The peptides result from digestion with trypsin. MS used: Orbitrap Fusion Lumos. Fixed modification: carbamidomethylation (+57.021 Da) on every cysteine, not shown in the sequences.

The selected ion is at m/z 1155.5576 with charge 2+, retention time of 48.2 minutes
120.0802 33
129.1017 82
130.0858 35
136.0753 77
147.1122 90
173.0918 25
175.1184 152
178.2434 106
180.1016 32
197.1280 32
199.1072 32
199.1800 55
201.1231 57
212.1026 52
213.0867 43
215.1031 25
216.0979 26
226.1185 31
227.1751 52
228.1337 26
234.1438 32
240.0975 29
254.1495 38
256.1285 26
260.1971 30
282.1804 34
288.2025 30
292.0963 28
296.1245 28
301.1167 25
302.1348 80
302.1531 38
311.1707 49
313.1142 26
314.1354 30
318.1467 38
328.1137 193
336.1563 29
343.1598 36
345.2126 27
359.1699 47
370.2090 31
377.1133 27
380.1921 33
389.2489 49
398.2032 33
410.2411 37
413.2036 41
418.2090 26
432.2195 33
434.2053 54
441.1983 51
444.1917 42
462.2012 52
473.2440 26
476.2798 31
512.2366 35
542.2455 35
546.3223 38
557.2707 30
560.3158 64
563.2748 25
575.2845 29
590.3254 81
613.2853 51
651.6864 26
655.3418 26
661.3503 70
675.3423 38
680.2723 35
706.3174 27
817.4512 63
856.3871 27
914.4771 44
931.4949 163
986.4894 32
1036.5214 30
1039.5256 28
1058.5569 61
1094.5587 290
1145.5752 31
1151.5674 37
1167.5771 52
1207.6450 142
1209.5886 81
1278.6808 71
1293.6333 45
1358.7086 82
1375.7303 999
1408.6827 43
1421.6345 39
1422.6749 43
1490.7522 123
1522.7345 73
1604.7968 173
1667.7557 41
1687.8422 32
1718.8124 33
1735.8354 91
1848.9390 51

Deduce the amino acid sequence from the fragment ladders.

Precursor at m/z 1155.5576 and 2+, hence neutral mass 2309.101 Da.

Stepping through the y ions from the C-terminus, beginning from water plus a proton (19.018):
y1 175.1184: +156.1006 = R
y2 288.2025: +113.0841 = L/I
y3 389.2489: +101.0464 = T
y4 476.2798: +87.0309 = S
y5 590.3254: +114.0456 = N
y7 817.4512: +227.1258 = a gap consistent with A + R, or L/I + N, or Q + V
y8 931.4949: +114.0437 = N
y9 1094.5587: +163.0638 = Y
y10 1207.6450: +113.0863 = L/I
y11 1278.6808: +71.0358 = A
y12 1375.7303: +97.0495 = P
y13 1490.7522: +115.0219 = D
y14 1604.7968: +114.0446 = N
y15 1735.8354: +131.0386 = M
y16 1848.9390: +113.1036 = L/I
Final y -> MH+: 461.17 = a gap of unknown composition

b ions read from the N-terminal end; the starting point is a proton (1.007):
b? 292.0963: +291.0890 = a gap consistent with C(+57.02) + M
b? 462.2012: +170.1049 = a gap consistent with A + V, or G + L/I
b? 575.2845: +113.0833 = L/I
b? 706.3174: +131.0329 = M

The steps fix [291.0890][170.1049]LMNDPALYN[227.1258]NSTLR, where a mass stands for residues that they leave open. I and L are not distinguished.

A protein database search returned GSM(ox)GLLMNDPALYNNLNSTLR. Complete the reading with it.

Gap 291.0890 -> GSM(ox) (291.089)
Gap 170.1049 -> GL (170.106)
Gap 227.1258 -> NL (227.127)
Total: 2309.114 Da calculated, 2309.101 Da from the precursor.

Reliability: 90%
Peaks accounted for: 175.12 is y1, 288.20 is y2, 389.25 is y3, 476.28 is y4, 590.33 is y5, 817.45 is y7, 931.49 is y8, 1094.56 is y9, 1207.65 is y10, 1278.68 is y11, 1375.73 is y12, 1490.75 is y13, 1604.80 is y14, 1735.84 is y15, 1848.94 is y16, 292.10 is b3, 462.20 is b5, 575.28 is b6, 706.32 is b7, 914.48 is y8-NH3, 1358.71 is y12-NH3, 1718.81 is y15-NH3, 398.20 is b5-CH4SO, 444.19 is b5-H2O, 557.27 is b6-H2O, 434.21 is a5, 199.18 is internal LL-CO, 213.09 is internal DP, 227.18 is internal LL, 228.13 is internal NL, 282.18 is internal PAL, 318.15 is internal M(ox)GL, 136.08 is Y immonium